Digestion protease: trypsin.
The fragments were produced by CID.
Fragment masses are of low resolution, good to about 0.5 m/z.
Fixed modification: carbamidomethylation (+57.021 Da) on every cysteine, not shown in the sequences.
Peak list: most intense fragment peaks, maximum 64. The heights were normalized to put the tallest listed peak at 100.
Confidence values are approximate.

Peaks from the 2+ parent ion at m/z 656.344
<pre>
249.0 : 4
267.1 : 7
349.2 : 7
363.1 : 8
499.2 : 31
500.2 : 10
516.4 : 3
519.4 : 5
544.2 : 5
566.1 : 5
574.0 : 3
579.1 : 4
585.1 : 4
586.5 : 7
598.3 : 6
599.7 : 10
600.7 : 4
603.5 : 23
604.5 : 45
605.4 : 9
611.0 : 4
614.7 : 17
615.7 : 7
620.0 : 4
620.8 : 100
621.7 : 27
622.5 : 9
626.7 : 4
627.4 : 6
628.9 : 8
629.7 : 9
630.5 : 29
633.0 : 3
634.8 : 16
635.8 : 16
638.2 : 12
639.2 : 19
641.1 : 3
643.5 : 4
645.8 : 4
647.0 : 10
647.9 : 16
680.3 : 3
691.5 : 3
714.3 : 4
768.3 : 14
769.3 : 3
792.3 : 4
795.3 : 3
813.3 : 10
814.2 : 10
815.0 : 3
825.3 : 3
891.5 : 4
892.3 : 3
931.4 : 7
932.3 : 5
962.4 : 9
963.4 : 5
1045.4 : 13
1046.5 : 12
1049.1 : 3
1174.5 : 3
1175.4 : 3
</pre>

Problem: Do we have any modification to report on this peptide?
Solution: Negative.

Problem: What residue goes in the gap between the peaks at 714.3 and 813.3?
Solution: Taking the difference yields 99.0, in agreement with valine (V), residue mass 99.1.

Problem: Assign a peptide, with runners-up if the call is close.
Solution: HENYGLVPLNR
Certainty: 0.99

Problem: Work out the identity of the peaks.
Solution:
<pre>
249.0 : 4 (b2-H2O)
267.1 : 7 (b2)
349.2 : 7 (n/a)
363.1 : 8 (b3-H2O)
499.2 : 31 (y4)
500.2 : 10 (y4 M+1)
516.4 : 3 (n/a)
519.4 : 5 (n/a)
544.2 : 5 (b4)
566.1 : 5 (n/a)
574.0 : 3 (n/a)
579.1 : 4 (n/a)
585.1 : 4 (n/a)
586.5 : 7 (n/a)
598.3 : 6 (y5)
599.7 : 10 (n/a)
600.7 : 4 (n/a)
603.5 : 23 (n/a)
604.5 : 45 (n/a)
605.4 : 9 (n/a)
611.0 : 4 (n/a)
614.7 : 17 (n/a)
615.7 : 7 (n/a)
620.0 : 4 (n/a)
620.8 : 100 (n/a)
621.7 : 27 (n/a)
622.5 : 9 (n/a)
626.7 : 4 (n/a)
627.4 : 6 (n/a)
628.9 : 8 (n/a)
629.7 : 9 (n/a)
630.5 : 29 (n/a)
633.0 : 3 (n/a)
634.8 : 16 (n/a)
635.8 : 16 (n/a)
638.2 : 12 (n/a)
639.2 : 19 (n/a)
641.1 : 3 (n/a)
643.5 : 4 (n/a)
645.8 : 4 (n/a)
647.0 : 10 (precursor-H2O++)
647.9 : 16 (n/a)
680.3 : 3 (n/a)
691.5 : 3 (n/a)
714.3 : 4 (b6)
768.3 : 14 (y7)
769.3 : 3 (y7 M+1)
792.3 : 4 (n/a)
795.3 : 3 (b7-H2O)
813.3 : 10 (b7)
814.2 : 10 (n/a)
815.0 : 3 (n/a)
825.3 : 3 (n/a)
891.5 : 4 (n/a)
892.3 : 3 (n/a)
931.4 : 7 (y8)
932.3 : 5 (n/a)
962.4 : 9 (n/a)
963.4 : 5 (n/a)
1045.4 : 13 (y9)
1046.5 : 12 (n/a)
1049.1 : 3 (n/a)
1174.5 : 3 (y10)
1175.4 : 3 (n/a)
</pre>

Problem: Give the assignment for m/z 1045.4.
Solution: The peak at m/z 1045.4 is y9: the last 9 residues (NYGLVPLNR), charge 1+.

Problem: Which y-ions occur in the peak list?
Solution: y4, y5, y7, y8, y9 and y10.

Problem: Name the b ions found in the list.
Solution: b2, b4, b6 and b7.

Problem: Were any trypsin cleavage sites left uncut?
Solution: Count: 0.